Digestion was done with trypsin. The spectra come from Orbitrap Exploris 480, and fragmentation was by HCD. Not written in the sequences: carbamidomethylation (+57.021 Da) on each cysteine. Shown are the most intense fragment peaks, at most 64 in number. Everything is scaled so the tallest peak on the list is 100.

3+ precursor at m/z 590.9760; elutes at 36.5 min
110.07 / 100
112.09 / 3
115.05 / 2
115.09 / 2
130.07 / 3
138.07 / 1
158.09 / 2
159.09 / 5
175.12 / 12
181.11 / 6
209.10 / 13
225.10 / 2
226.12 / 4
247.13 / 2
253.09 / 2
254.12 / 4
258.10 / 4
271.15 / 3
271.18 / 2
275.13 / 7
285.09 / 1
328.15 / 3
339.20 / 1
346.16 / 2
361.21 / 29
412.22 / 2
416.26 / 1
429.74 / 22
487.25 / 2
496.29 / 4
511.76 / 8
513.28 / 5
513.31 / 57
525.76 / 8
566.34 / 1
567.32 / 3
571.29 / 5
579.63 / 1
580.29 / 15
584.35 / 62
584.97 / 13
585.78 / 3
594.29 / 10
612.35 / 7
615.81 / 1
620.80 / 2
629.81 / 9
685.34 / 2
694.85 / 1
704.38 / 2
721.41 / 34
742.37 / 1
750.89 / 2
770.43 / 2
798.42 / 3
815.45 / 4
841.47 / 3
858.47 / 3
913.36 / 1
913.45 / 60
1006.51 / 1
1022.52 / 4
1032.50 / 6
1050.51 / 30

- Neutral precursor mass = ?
  Computed: 1769.906 Da. Method: (m/z − 1.00728) × 3.

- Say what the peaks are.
  imm. H (110.07) | imm. R-NH3 (112.09) | b2 (115.05) | y1-NH3 (158.09) | imm. W (159.09) | y1 (175.12) | internal HA-CO (181.11) | internal HA (209.10) | internal DH-CO (225.10) | internal PQ (226.12) | internal HH-CO (247.13) | internal DH (253.09) | b3-NH3 (254.12) | b3 (271.15) | y2-NH3 (271.18) | internal HH (275.13) | internal PQL (339.20) | internal HHA (346.16) | y6++ (361.21) | y3 (416.26) | y7++ (429.74) | y8++ (487.25) | y4-NH3 (496.29) | b5 (513.28) | y4 (513.31) | b9++ (525.76) | y5-NH3 (567.32) | y9-H2O++ (571.29) | y9++ (580.29) | y5 (584.35) | parent-H2O+++ (584.97) | b10++ (594.29) | b6 (612.35) | b11-H2O++ (620.80) | b11++ (629.81) | y11-H2O++ (685.34) | y6-NH3 (704.38) | y6 (721.41) | b13++ (742.37) | y12++ (750.89) | a7 (770.43) | b7 (798.42) | y7 (858.47) | b8 (913.45) | a9 (1022.52) | b9-H2O (1032.50) | b9 (1050.51)

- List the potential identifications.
  GGRIEVWDHHAPQLR (0.99)